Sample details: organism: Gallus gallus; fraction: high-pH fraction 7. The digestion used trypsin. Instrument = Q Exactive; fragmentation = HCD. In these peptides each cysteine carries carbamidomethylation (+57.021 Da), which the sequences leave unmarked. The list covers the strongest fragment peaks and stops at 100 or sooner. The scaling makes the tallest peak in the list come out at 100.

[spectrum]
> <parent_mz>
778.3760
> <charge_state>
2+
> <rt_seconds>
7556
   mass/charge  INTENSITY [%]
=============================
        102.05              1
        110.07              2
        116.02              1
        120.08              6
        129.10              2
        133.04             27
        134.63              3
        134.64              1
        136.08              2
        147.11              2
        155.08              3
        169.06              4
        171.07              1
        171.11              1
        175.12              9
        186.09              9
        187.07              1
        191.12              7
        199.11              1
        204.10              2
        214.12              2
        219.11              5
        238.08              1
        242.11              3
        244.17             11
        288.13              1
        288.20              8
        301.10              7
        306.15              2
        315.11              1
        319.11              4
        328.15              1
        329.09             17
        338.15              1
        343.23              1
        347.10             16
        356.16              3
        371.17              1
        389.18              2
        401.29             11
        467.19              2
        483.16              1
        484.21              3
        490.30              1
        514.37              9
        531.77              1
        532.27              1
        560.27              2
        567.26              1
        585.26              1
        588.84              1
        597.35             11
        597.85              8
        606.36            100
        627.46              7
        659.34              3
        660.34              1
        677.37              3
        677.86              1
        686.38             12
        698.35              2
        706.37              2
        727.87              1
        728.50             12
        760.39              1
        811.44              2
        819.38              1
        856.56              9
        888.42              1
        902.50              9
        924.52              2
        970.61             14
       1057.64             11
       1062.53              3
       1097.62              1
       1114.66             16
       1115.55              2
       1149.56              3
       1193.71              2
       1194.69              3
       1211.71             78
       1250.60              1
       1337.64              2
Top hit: AFSTSCPVSEFVPK
Assignment confidence: 90%
Calculated mass: 1554.7388 Da | Backbone bonds with an ion: 10 of 13 | Organism: Gallus gallus | Measured neutral mass: 1554.737 Da | Order not shown by the fragments: A1-F2, P7-V8, S9-E10
Fragment ions:
mz,ion
102.05,immonium E
120.08,immonium F
129.10,y1-H2O
133.04,immonium C(cam)
147.11,y1
191.12,a2
219.11,b2
244.17,y2
288.13,b3-H2O
306.15,b3
343.23,y3
389.18,b4-H2O
490.30,y4
531.77,y9++
532.27,y9++ isotope
706.37,y6
902.50,y8
1062.53,y9
1149.56,y10
1250.60,y11
1337.64,y12